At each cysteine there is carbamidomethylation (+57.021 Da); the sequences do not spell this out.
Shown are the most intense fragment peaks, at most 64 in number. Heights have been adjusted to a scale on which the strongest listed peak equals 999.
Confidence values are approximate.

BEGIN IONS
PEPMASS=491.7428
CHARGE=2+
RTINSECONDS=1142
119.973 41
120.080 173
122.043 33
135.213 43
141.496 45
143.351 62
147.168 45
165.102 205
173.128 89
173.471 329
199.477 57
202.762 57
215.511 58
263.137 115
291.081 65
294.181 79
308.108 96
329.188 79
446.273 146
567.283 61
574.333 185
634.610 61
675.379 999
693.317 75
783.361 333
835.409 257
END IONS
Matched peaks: {"446.273": "y4", "574.333": "y5 +Q", "675.379": "y6 +T", "835.409": "y7 +C", "308.108": "b2 +FC", "329.188": "y6-H2O++", "120.080": "imm(F)"}
Candidate sequences:
1) FCTQTAVR, 0.99
Modifications: only the fixed ones
Elemental formula: C41H67N13O13S
Intensity explained: 51%
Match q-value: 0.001
Source protein: Sterol 24-C-methyltransferase (erg6, B6K4H0)
Species: Schizosaccharomyces japonicus
Order not shown by the fragments: T5-R8

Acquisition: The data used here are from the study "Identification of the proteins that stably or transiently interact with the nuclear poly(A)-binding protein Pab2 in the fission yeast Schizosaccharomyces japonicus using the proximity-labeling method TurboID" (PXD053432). In terms of species, the sample is from Schizosaccharomyces japonicus. Recorded for this sample: material: vegetative cells; genotype: parental strain (untagged); treatment: no bait (parental control); extract: streptavidin enrichment of biotinylated proteins. The proteins underwent trypsin digestion. The instrument was Orbitrap Fusion, and the fragmentation method was HCD.